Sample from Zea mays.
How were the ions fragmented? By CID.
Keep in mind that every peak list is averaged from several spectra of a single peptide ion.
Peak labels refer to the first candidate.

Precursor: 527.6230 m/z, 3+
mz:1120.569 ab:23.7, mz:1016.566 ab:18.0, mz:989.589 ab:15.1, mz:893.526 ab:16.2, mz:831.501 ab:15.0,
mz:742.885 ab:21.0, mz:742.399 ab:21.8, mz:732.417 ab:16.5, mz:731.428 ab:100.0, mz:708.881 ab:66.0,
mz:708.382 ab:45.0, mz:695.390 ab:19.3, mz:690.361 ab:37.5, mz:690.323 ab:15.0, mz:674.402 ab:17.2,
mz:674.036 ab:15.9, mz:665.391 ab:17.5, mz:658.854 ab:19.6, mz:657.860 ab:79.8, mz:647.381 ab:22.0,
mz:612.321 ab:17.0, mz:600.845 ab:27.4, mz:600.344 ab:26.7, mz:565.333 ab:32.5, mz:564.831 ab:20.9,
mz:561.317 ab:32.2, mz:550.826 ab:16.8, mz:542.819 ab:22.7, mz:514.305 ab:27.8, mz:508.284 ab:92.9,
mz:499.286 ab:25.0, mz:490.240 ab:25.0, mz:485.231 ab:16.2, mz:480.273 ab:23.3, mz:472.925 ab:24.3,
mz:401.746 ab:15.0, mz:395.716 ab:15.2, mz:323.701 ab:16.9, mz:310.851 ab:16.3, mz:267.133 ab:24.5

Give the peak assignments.
* 267.133 = y2 +TF
* 561.317 = b5
* 674.402 = b6 +I
* 731.428 = b7 +G
* 508.284 = b10²⁺ +VQG
* 564.831 = b11²⁺ +L
* 600.344 = b12²⁺ +A
* 657.860 = b13²⁺ +D
* 708.382 = b14²⁺ +T
* 499.286 = b10-H2O²⁺
* 600.845 = b12²⁺ 13C
* 708.881 = b14²⁺ 13C

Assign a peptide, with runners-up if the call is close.
HRPIGIGVQGLADTF - 0.99

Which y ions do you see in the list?
y2.

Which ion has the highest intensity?
The ion observed at m/z 731.428 is b7. It represents the first 7 residues (HRPIGIG), charge 1+.

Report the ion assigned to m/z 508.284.
m/z 508.284 corresponds to b10²⁺, i.e. the first 10 residues (HRPIGIGVQG), charge 2+.

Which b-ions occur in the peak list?
b5, b6, b7, b10, b11, b12, b13 and b14.